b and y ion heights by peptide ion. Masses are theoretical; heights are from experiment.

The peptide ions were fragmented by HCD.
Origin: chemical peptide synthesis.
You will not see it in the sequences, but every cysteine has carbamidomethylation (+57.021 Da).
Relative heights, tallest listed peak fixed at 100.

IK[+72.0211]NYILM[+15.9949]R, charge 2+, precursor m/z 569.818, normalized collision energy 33
175.1190; 12.1% (y1)
314.2074; 38.6% (b2)
322.1544; 6.9% (y2)
428.2504; 14.2% (b3)
435.2384; 21.3% (y3)
513.2761; 9.5% (y7 2+)
548.3225; 20.2% (y4)
591.3137; 8.4% (b4)
704.3978; 1.4% (b5)
711.3858; 30.0% (y5)
825.4287; 100.0% (y6)
1025.5448; 28.8% (y7)

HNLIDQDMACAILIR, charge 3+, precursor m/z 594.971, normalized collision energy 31
175.1190; 100.0% (y1)
239.6423; 5.8% (b4 2+)
252.1091; 22.9% (b2)
288.2030; 13.7% (y2)
297.1557; 17.4% (b5 2+)
361.1850; 4.5% (b6 2+)
365.1932; 45.6% (b3)
373.2231; 13.3% (y6 2+)
401.2871; 36.8% (y3)
418.6985; 4.5% (b7 2+)
478.2773; 18.3% (b4)
514.3712; 21.7% (y4)
585.4083; 20.2% (y5)
593.3042; 16.9% (b5)
653.3181; 5.3% (y11 2+)
721.3628; 10.1% (b6)
745.4389; 36.6% (y6)
748.3552; 6.8% (b13 2+)
766.4022; 15.3% (y13 2+)
816.4760; 22.4% (y7)
836.3897; 45.0% (b7)
967.4302; 4.4% (b8)
1038.4673; 4.4% (b9)

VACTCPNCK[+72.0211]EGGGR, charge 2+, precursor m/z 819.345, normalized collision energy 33
171.1128; 43.6% (b2)
175.1190; 25.2% (y1)
232.1404; 7.2% (y2)
289.1619; 17.2% (y3)
346.1833; 100.0% (y4)
475.2259; 51.4% (y5)
675.3420; 38.9% (y6)

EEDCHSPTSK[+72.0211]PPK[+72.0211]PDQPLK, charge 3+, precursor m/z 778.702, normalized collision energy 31
147.1128; 17.9% (y1)
259.0925; 2.0% (b2)
260.1969; 0.4% (y2)
349.1976; 1.0% (y6 2+)
357.2496; 9.4% (y3)
485.3082; 8.3% (y4)
497.7820; 3.1% (y8 2+)
546.3084; 100.0% (y9 2+)
600.3351; 0.6% (y5)
697.3879; 46.2% (y6)
832.4487; 2.4% (y14 2+)
897.5040; 7.4% (y7)
956.3414; 0.5% (b8)
994.5568; 24.1% (y8)
1043.3734; 2.3% (b9)
1091.6095; 62.0% (y9)
1291.7256; 0.6% (y10)

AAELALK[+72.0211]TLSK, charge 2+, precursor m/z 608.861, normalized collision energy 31
143.0815; 100.0% (b2)
147.1128; 32.3% (y1)
234.1448; 27.0% (y2)
272.1241; 82.5% (b3)
347.2289; 16.1% (y3)
381.2420; 10.6% (y6 2+)
385.2082; 32.2% (b4)
448.2766; 34.7% (y4)
456.2453; 17.0% (b5)
473.3026; 3.1% (y8 2+)
573.3425; 0.4% (y10 2+)
648.3926; 55.7% (y5)
761.4767; 57.8% (y6)
832.5139; 80.2% (y7)
945.5979; 42.9% (y8)
983.5771; 0.2% (b9)
1070.6093; 1.6% (b10)
1074.6405; 20.1% (y9)

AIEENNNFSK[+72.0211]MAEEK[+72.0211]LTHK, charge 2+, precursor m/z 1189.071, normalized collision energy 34
147.1128; 8.5% (y1)
185.1284; 64.0% (b2)
284.1717; 54.9% (y2)
314.1711; 19.4% (b3)
385.2194; 74.4% (y3)
443.2137; 12.1% (b4)
498.3035; 43.8% (y4)
671.2995; 12.2% (b6)
698.4196; 53.7% (y5)
785.3424; 9.9% (b7)
827.4622; 38.9% (y6)
932.4108; 14.3% (b8)
956.5048; 32.0% (y7)
1027.5419; 81.2% (y8)
1158.5823; 100.0% (y9)
1358.6985; 37.7% (y10)
1445.7305; 95.4% (y11)
1592.7988; 31.8% (y12)
1706.8418; 12.0% (y13)
1820.8848; 18.3% (y14)

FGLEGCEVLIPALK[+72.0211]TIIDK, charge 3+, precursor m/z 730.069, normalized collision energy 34
147.1128; 42.3% (y1)
262.1397; 59.2% (y2)
535.8264; 65.4% (y9 2+)
589.3555; 23.8% (y5)
902.5557; 23.1% (y7)
973.5928; 34.1% (y8)
1070.6456; 100.0% (y9)

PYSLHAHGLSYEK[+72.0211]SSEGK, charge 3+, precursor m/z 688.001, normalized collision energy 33
147.1128; 16.3% (y1)
204.1343; 68.6% (y2)
261.1234; 42.8% (b2)
299.6528; 5.0% (b5 2+)
333.1768; 15.2% (y3)
348.1554; 28.0% (b3)
354.1821; 3.2% (y6 2+)
403.7008; 16.2% (b7 2+)
420.2089; 42.1% (y4)
432.2116; 37.7% (b8 2+)
488.7536; 17.2% (b9 2+)
500.2351; 7.4% (y8 2+)
507.2409; 69.2% (y5)
532.2696; 16.9% (b10 2+)
598.2984; 13.3% (b5)
669.3355; 18.4% (b6)
678.3226; 8.7% (b12 2+)
697.3333; 27.2% (y12 2+)
707.3570; 61.1% (y6)
732.8519; 10.2% (y13 2+)
778.3806; 9.9% (b13 2+)
801.3813; 34.8% (y14 2+)
806.3944; 11.4% (b7)
836.3996; 48.6% (y7)
857.9234; 11.2% (y15 2+)
863.4158; 14.1% (b8)
901.4394; 100.0% (y16 2+)
958.4447; 4.5% (b17 2+)
976.4999; 10.7% (b9)
982.9711; 69.3% (y17 2+)
999.4630; 34.7% (y8)
1063.5320; 14.7% (b10)
1086.4950; 71.3% (y9)
1199.5790; 18.5% (y10)
1226.5953; 3.7% (b11)
1256.6005; 71.5% (y11)
1355.6378; 8.9% (b12)
1393.6594; 48.3% (y12)
1464.6965; 20.7% (y13)

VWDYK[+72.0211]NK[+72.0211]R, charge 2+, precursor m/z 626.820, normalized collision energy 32
175.1190; 10.8% (y1)
286.1550; 21.2% (b2)
345.2007; 0.6% (y4 2+)
375.2350; 4.1% (y2)
401.1819; 11.8% (b3)
426.7323; 3.8% (y5 2+)
484.2458; 1.8% (y6 2+)
489.2780; 15.9% (y3)
564.2453; 1.2% (b4)
577.2855; 2.8% (y7 2+)
689.3940; 16.9% (y4)
764.3614; 0.1% (b5)
852.4574; 38.5% (y5)
967.4843; 100.0% (y6)
1153.5636; 7.4% (y7)

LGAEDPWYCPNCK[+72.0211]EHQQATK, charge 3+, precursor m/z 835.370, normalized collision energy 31
147.1128; 20.2% (y1)
171.1128; 90.9% (b2)
242.1499; 55.4% (b3)
248.1605; 11.7% (y2)
319.1976; 13.0% (y3)
371.1925; 18.5% (b4)
421.2118; 3.3% (y7 2+)
486.2195; 49.6% (b5)
521.2698; 0.7% (y8 2+)
575.3148; 13.1% (y5)
712.3737; 26.1% (y6)
769.3515; 10.0% (b7)
841.4163; 18.2% (y7)
868.3799; 1.1% (y13 2+)
932.4149; 6.2% (b8)
961.4196; 4.4% (y14 2+)
1009.9460; 2.4% (y15 2+)
1029.4276; 0.5% (b16 2+)
1041.5323; 5.5% (y8)
1067.4595; 100.0% (y16 2+)
1167.4994; 1.2% (y18 2+)
1189.4983; 2.3% (b10)

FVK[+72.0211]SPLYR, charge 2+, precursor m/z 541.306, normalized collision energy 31
175.1190; 20.4% (y1)
247.1441; 20.0% (b2)
274.6632; 1.4% (y4 2+)
338.1823; 7.4% (y2)
418.2372; 13.1% (y6 2+)
447.2602; 16.1% (b3)
451.2664; 2.7% (y3)
454.2498; 1.2% (b7 2+)
467.7715; 5.7% (y7 2+)
534.2922; 2.2% (b4)
548.3191; 57.2% (y4)
631.3450; 1.6% (b5)
635.3511; 73.6% (y5)
835.4672; 100.0% (y6)
907.4924; 0.2% (b7)
934.5356; 5.3% (y7)

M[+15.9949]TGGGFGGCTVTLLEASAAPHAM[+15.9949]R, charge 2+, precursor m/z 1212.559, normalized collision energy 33
175.1190; 23.6% (y1)
249.0903; 17.8% (b2)
322.1544; 13.3% (y2)
393.1915; 15.9% (y3)
420.1548; 6.7% (b5)
530.2504; 7.4% (y4)
567.2231; 7.8% (b6)
627.3032; 100.0% (y5)
698.3403; 31.4% (y6)
769.3774; 6.1% (y7)
792.4141; 46.8% (y15 2+)
856.4094; 29.7% (y8)
927.4465; 46.9% (y9)
1056.4891; 66.2% (y10)
1169.5731; 44.7% (y11)
1282.6572; 28.8% (y12)
1383.7050; 55.1% (y13)
1482.7733; 19.7% (y14)
1583.8210; 16.3% (y15)

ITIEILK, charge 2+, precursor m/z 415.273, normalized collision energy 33
147.1128; 68.6% (y1)
215.1390; 30.4% (b2)
260.1969; 100.0% (y2)
328.2231; 4.3% (b3)
373.2809; 63.4% (y3)
457.2657; 52.8% (b4)
502.3235; 24.4% (y4)
570.3497; 4.7% (b5)
716.4553; 60.4% (y6)

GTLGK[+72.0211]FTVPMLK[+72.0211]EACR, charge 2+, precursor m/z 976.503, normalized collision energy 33
159.0764; 18.2% (b2)
175.1190; 100.0% (y1)
272.1605; 27.1% (b3)
329.1819; 33.1% (b4)
529.2980; 24.1% (b5)
676.3665; 13.7% (b6)
1680.8447; 15.9% (y13)